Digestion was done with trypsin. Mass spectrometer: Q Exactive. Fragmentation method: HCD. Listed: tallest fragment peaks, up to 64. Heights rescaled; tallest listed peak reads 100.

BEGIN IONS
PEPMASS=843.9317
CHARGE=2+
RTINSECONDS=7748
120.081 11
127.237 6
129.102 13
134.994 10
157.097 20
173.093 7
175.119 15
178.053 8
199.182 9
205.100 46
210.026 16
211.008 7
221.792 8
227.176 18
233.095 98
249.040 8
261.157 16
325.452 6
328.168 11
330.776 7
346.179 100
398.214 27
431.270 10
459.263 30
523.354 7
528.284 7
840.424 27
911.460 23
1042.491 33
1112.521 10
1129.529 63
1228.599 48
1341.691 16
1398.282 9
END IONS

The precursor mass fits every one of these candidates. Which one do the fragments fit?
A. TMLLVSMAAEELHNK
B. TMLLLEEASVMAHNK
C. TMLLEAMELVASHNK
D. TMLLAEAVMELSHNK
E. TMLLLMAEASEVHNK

The peptide is TMLLVSMAAEELHNK (A). The matched b and y ions number 11 for A, 7 for B, 7 for C, 7 for D and 7 for E.

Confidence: 0.99
Fragment assignments:
- 261.16: y2
- 398.21: y3
- 840.42: y7
- 911.46: y8
- 1042.49: y9
- 1129.53: y10
- 1228.60: y11
- 1341.69: y12
- 233.10: b2
- 346.18: b3
- 459.26: b4
- 129.10: y1-H2O
- 328.17: b3-H2O
- 205.10: a2
- 431.27: a4
- 199.18: LL-CO internal
- 227.18: LL internal